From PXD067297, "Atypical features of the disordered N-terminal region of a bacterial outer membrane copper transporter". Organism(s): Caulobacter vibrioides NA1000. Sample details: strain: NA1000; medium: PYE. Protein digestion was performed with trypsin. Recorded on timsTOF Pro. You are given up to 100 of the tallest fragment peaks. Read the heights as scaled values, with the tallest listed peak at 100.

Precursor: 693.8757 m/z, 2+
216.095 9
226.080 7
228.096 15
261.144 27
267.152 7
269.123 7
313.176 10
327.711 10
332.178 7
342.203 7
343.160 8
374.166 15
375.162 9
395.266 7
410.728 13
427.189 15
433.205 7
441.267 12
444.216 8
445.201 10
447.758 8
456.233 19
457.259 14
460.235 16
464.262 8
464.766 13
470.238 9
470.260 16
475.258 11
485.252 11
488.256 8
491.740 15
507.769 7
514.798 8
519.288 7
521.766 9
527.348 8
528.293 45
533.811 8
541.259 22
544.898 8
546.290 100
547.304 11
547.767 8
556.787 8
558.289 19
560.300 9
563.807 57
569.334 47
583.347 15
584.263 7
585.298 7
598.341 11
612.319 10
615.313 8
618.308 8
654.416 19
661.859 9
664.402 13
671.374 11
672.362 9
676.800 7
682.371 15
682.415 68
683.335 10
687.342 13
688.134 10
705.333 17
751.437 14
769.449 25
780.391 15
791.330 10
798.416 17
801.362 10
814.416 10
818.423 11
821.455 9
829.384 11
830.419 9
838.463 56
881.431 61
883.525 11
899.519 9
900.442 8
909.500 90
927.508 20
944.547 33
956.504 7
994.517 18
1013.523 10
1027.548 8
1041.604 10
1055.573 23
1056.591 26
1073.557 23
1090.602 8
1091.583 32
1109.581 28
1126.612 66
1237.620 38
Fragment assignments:
y2	261.144
y3	332.178
y4	460.235
y6	618.308
y7	705.333
y8	818.423
b4	441.267
b5	569.334
b6	682.415
b7	769.449
b9	927.508
b10	1055.573
b11	1126.612
y7-H2O	687.342
b6-H2O	664.402
b7-H2O	751.437
b8-H2O	838.463
b9-H2O	909.500
b11-NH3	1109.581
a6	654.416
a9	899.519
internal VDQ	343.160
internal SSAQ	374.166
Peptide call: LLVDQISSAQALE 99%
Precursor error: -2.4 ppm
Intensity explained: 35%
Organism: Caulobacter vibrioides
Precursor neutral mass: 1385.737 Da
Peptide ends: one end was not made by the enzyme